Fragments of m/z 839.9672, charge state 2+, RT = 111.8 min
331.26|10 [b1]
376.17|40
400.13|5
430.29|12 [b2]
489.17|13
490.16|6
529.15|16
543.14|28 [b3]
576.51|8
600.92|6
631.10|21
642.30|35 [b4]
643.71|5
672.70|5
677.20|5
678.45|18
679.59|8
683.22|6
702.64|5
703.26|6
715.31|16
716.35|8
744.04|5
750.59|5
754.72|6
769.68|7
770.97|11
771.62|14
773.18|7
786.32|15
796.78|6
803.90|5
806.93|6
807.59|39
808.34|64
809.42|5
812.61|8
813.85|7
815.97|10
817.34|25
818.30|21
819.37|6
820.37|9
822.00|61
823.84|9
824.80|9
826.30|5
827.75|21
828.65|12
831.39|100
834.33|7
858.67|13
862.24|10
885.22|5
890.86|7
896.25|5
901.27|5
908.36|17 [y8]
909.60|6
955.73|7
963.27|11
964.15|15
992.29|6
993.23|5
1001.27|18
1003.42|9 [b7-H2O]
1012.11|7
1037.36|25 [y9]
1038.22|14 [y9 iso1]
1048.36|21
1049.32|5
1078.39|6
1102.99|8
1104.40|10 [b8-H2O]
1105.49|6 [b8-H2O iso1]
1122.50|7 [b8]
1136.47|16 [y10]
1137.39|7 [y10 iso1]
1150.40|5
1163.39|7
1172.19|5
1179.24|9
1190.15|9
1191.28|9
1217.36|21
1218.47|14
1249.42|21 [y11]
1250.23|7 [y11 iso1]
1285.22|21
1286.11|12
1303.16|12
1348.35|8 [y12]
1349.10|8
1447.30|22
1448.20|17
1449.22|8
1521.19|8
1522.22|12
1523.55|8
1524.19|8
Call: [+229.1629]-TVLVESYTLPDGR (confidence 99%)
Modified residues: a TMT 6/10/11-plex tag on the N-terminus
Precursor mass error: +3.5 ppm
Bonds covered: 6 of 12
Taxon: Homo sapiens
Order taken from the database: S6-T8, L9-R13

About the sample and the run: The study covers Homo sapiens and Mus musculus. Conditions of this sample: material: hippocampus; tmt channels: Ubqln2 knockout and wild type littermates mixed; method: TMT10-plex SPS-MS3, Orbitrap Fusion; fraction: 7. Cleavage enzyme: trypsin. The method of fragmentation was CID. Low-resolution MS/MS; allow 0.5 m/z on fragment masses.